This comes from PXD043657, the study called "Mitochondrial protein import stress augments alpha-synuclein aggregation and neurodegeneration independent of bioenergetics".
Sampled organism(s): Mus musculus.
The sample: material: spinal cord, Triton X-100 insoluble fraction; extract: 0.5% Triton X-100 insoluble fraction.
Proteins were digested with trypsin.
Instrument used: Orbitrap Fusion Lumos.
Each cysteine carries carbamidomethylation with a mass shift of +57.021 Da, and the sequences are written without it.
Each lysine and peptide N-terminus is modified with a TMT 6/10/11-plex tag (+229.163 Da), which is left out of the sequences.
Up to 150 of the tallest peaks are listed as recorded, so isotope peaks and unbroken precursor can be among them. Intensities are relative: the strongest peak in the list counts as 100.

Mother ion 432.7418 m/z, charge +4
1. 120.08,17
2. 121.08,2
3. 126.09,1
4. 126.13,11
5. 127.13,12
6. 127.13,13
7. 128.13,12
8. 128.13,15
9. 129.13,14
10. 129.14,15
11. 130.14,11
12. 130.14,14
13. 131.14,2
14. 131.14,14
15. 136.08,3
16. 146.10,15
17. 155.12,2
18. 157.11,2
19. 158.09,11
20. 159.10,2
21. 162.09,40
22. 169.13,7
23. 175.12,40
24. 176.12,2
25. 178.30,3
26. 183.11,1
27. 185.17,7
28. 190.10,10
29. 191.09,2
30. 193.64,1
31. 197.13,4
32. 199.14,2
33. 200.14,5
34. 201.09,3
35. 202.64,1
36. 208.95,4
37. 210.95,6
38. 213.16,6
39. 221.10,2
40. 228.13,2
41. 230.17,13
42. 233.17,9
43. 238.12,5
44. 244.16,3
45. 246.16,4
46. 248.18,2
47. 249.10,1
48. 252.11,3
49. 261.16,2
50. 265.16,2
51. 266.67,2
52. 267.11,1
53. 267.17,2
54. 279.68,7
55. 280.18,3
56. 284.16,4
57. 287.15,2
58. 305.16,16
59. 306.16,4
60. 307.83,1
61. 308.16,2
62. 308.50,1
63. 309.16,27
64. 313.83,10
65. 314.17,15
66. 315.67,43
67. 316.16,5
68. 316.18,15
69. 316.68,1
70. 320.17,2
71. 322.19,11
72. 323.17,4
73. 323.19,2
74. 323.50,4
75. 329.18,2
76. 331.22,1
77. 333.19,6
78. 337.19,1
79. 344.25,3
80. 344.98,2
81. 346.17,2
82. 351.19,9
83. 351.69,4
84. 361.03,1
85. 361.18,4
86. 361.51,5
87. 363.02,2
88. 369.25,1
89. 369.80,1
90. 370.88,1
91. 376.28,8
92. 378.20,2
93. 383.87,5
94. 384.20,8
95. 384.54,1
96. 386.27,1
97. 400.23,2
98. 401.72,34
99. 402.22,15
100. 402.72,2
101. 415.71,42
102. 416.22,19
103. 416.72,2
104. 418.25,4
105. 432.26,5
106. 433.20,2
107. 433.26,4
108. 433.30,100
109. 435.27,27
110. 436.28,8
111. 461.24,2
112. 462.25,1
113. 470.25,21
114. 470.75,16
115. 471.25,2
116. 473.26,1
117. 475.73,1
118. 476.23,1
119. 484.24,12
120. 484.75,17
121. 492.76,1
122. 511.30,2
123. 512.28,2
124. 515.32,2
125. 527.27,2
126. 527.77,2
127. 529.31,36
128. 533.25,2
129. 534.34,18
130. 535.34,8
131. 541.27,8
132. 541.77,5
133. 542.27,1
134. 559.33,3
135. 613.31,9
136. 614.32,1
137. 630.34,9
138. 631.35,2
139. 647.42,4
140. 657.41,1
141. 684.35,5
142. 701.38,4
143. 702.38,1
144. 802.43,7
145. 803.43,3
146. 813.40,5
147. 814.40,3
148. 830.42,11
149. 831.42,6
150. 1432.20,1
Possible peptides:
1) REDAEHNLVLFR: confident, 99%
Modifications: only the fixed ones
Elemental formula: C73[13C]4H123N22[15N]O22
Monoisotopic mass: 1726.9318 Da
Backbone bonds with an ion: 11 of 11
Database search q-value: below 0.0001
Source protein: Peripherin (Prph, P15331)
Position in protein: 194-205
Measured neutral mass: 1726.938 Da
Stretches of unproven order: none
Assigned peaks: b3^2 315.67 | b5^2 415.71 | y1 175.12 | y3 435.27 | b5^2 13C 416.22 | y4 534.34 | Imm-F 120.08 | y2-NH3 305.16 | reporter 129.14 | b3^2 13C 316.18 | reporter 128.13 | reporter 129.13 | reporter 130.14 | reporter 131.14 | reporter 127.13 | whole tag 230.17 | reporter 128.13 | reporter 127.13 | b6^2 484.24 | y2 322.19 | reporter 130.14 | b5 830.42 | y1-NH3 158.09 | reporter 126.13 | internal LF-CO 233.17 | b4^2 351.19 | b3 630.34 | b3-NH3 613.31 | y3 13C 436.28 | y4 13C 535.34 | b7^2 541.27 | internal LV-CO 185.17 | a5 802.43 | b5 13C 831.42 | internal LV 213.16 | b7^2 13C 541.77 | b4-NH3 684.35 | b7^3 13C 361.51 | internal NL-CO 200.14 | b5-NH3 813.40 | b7^3 361.18 | y2-NH3 13C 306.16 | y5 647.42 | b6^3 13C 323.50 | y3-NH3 418.25 | b4^2 13C 351.69 | b4 701.38 | b6^3 323.17 | internal AE 201.09 | a5 13C 803.43 | internal HN 252.11 | b5-NH3 13C 814.40 | b5^2 13C2 416.72 | y2 13C 323.19 | internal LF 261.16 | Imm-F 13C 121.08 | b3 13C 631.35 | y1-H2O 157.11 | b2 515.32 | y1-NH3 13C 159.10 | internal NL 228.13 | reporter 131.14 | y1 13C 176.12 | b3-NH3 13C 614.32 | b1^2 193.64 | b7^2 13C2 542.27 | b1 386.27 | internal EH 267.11 | b3^2 13C2 316.68 | b6-NH3^2 13C 476.23 | b6-NH3^2 475.73 | internal EH-H2O 249.10 | b4 13C 702.38